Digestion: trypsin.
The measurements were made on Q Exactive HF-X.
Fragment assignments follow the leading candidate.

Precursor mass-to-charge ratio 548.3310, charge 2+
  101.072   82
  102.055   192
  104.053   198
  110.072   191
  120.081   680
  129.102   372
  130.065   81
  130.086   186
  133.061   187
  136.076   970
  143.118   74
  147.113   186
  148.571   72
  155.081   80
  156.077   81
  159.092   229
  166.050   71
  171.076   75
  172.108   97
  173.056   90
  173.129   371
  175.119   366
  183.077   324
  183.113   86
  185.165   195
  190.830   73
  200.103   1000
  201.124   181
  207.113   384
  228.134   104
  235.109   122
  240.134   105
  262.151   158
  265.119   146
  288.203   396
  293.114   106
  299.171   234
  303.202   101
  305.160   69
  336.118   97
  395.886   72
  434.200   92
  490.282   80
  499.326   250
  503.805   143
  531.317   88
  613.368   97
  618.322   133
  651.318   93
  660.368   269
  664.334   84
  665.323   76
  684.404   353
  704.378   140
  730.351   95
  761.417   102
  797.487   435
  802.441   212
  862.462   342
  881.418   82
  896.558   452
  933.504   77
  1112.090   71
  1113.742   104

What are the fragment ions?
101.072 (Q immonium), 129.102 (y1-H2O), 130.086 (y1-NH3), 147.113 (y1), 172.108 (a2), 183.077 (b2-NH3), 200.103 (b2), 299.171 (b3), 303.202 (y3), 499.326 (y5), 613.368 (y6), 684.404 (y7), 797.487 (y8), 896.558 (y9)

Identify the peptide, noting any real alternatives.
AQVIANPVGVK, probability 99%

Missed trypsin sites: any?
Missed cleavages: none.

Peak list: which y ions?
y1, y3, y5, y6, y7, y8 and y9.

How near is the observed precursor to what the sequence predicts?
By calculation the m/z is 548.3297, which means an error of +2.4 ppm.

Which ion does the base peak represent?
The m/z 200.103 peak is b2, meaning the first 2 residues (AQ), charge 1+.